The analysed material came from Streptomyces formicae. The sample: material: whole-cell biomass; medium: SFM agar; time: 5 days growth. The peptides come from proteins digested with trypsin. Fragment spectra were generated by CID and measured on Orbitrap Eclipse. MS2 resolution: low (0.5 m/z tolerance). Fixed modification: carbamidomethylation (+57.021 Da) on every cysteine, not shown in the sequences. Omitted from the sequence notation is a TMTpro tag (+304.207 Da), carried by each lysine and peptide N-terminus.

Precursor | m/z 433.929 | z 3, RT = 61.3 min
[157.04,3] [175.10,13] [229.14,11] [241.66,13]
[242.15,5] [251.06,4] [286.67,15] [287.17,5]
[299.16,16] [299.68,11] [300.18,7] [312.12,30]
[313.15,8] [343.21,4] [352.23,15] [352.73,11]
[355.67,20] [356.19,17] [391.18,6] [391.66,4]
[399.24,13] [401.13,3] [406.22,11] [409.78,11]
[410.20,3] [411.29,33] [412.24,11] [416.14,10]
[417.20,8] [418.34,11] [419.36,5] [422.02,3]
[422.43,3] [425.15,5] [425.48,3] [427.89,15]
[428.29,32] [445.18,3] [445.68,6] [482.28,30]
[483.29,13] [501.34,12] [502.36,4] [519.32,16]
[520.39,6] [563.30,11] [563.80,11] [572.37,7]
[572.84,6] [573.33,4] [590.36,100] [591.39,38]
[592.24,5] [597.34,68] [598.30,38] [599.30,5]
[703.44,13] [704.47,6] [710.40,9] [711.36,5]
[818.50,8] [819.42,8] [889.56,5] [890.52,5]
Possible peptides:
  LTALDAVHR (99%)
Modified residues: only the fixed ones | Monoisotopic mass: 1298.7631 Da | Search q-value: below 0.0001 | Species: Streptomyces formicae | Observed mass: 1298.765 Da | Residues the ladder does not order: none
Annotated peaks: [(175.10, "y1"), (312.12, "y2"), (411.29, "y3"), (482.28, "y4"), (241.66, "y4++"), (597.34, "y5"), (299.16, "y5++"), (710.40, "y6"), (355.67, "y6++"), (391.18, "y7++"), (418.34, "b1"), (519.32, "b2"), (590.36, "b3"), (703.44, "b4"), (352.23, "b4++"), (818.50, "b5"), (409.78, "b5++"), (889.56, "b6"), (563.30, "b8++"), (501.34, "b2-H2O"), (572.37, "b3-H2O"), (343.21, "b4-H2O++"), (428.29, "precursor-H2O+++"), (412.24, "y3 M+1"), (502.36, "b2-H2O M+1"), (520.39, "b2 M+1"), (591.39, "b3 M+1"), (704.47, "b4 M+1"), (711.36, "y6 M+1")]